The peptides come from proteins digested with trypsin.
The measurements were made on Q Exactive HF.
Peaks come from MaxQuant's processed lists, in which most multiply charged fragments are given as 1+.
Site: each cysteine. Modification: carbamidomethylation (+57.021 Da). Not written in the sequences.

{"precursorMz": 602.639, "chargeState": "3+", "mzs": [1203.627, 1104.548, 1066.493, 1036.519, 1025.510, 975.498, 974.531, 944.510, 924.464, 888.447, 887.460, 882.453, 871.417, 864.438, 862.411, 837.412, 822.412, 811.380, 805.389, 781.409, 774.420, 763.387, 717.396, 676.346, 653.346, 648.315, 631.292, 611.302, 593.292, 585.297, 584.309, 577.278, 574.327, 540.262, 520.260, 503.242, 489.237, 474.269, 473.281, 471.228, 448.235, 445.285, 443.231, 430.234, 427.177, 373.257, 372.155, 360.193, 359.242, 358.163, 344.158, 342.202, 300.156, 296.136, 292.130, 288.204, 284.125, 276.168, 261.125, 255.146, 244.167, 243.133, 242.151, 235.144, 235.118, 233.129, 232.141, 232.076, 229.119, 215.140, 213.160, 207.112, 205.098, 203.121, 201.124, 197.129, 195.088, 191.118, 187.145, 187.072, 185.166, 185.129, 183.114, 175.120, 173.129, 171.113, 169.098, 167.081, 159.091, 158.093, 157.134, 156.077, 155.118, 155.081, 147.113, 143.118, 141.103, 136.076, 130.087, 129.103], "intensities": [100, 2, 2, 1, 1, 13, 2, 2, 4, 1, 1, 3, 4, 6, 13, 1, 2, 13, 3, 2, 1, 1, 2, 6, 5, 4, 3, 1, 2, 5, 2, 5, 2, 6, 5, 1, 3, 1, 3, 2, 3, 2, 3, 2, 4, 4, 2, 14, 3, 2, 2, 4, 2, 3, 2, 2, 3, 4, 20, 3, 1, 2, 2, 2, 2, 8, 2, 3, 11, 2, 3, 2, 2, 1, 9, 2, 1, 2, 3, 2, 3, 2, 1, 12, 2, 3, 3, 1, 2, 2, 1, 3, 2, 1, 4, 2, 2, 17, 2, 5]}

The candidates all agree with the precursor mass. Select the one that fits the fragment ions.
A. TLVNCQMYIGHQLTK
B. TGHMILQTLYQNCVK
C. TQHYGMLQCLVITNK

The answer is B, TGHMILQTLYQNCVK. The matched b and y ions number 2 for A, 12 for B and 1 for C.

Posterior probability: 0.99
Ion assignments: y1-H2O (129.103); y1-NH3 (130.087); imm Y (136.076); y1 (147.113); b3 (296.136); b4 (427.177); y4 (520.260); b5 (540.262); y5-NH3 (631.292); y5 (648.315); b6 (653.346); b7-H2O (763.387); b7 (781.409); y6 (811.380); b8-H2O (864.438); b8 (882.453); y7 (924.464); y8 (1025.510)